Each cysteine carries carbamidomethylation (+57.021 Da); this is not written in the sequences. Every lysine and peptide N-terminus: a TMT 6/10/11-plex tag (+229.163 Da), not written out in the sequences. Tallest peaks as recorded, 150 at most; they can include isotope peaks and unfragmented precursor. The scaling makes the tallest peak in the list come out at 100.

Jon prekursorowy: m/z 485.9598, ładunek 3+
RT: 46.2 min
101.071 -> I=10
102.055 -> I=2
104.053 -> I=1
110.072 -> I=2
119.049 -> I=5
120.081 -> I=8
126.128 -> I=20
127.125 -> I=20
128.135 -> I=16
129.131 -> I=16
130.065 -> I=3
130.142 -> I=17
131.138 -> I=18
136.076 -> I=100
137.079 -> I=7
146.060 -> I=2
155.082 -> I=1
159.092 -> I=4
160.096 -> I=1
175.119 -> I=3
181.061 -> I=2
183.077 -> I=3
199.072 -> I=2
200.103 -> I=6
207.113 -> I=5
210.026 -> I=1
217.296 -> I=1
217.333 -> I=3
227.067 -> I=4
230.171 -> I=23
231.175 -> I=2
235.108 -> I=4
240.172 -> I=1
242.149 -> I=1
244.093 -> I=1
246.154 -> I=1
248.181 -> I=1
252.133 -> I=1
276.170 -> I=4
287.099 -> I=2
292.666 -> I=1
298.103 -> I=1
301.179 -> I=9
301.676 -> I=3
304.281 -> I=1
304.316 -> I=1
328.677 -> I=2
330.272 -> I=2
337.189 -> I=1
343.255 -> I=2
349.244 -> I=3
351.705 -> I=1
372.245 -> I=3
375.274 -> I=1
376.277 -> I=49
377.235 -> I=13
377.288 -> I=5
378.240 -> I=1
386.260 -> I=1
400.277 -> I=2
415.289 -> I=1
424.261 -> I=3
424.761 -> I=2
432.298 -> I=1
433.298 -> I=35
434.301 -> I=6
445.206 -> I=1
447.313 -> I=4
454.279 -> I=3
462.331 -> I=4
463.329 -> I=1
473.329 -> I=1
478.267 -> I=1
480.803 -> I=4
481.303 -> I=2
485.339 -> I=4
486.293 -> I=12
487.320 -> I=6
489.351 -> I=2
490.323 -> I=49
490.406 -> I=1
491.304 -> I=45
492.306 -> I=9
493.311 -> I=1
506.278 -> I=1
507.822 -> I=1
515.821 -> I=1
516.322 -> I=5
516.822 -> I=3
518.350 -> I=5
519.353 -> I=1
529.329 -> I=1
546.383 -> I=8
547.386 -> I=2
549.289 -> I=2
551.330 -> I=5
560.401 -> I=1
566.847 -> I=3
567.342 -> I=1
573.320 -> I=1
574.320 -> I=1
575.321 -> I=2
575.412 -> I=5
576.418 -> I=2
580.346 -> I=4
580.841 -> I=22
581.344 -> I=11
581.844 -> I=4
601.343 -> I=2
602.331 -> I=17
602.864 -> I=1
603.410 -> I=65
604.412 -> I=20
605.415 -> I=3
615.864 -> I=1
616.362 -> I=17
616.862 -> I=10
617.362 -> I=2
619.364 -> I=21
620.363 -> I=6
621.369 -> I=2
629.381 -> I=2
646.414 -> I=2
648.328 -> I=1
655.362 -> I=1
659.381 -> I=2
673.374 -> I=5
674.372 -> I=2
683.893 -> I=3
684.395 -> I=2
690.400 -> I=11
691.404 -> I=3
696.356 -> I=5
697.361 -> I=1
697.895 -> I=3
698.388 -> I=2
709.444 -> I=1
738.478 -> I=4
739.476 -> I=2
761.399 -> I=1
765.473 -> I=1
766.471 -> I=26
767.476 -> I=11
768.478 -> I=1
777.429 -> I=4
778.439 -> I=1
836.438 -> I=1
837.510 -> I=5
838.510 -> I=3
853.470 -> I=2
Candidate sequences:
1. FLIYAQDK (99%)
PTMs: only the fixed ones; Formula: C64[13C]8H112N12[15N]2O17; Mass error: +2.5 ppm; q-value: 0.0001; Protein match: Cadherin-2 (Cdh2, Q9Z1Y3); Position in protein: 102-109; Precursor neutral mass: 1454.858 Da
Peaks accounted for: 101.071 immonium Q, 120.081 immonium F, 126.128 reporter ion, 127.125 reporter ion, 128.135 reporter ion, 129.131 reporter ion, 130.142 reporter ion, 131.138 reporter ion, 136.076 immonium Y, 137.079 immonium Y isotope, 200.103 internal AQ, 207.113 internal YA-28, 230.171 tag ion, 231.175 tag ion isotope, 235.108 internal YA, 244.093 internal QD, 246.154 y2^2+, 301.179 y3-18^2+, 301.676 y3-17^2+, 337.189 y4-17^2+, 349.244 a1, 376.277 y1, 377.235 b1, 378.240 b1 isotope, 462.331 a2, 490.323 b2, 491.304 y2, 492.306 y2 isotope, 493.311 y2 2nd isotope, 575.412 a3, 576.418 a3 isotope, 602.331 y3-17, 603.410 b3, 604.412 b3 isotope, 605.415 b3 2nd isotope, 619.364 y3, 620.363 y3 isotope, 621.369 y3 2nd isotope, 673.374 y4-17, 674.372 y4-17 isotope, 690.400 y4, 691.404 y4 isotope, 738.478 a4, 739.476 a4 isotope, 766.471 b4, 767.476 b4 isotope, 768.478 b4 2nd isotope, 836.438 y5-17, 837.510 b5, 838.510 b5 isotope, 853.470 y5

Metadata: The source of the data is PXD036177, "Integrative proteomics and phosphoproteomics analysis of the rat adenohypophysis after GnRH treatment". The specimen is from Rattus norvegicus. The protease here was trypsin. The measurements used Q Exactive HF as the mass spectrometer and HCD for fragmentation.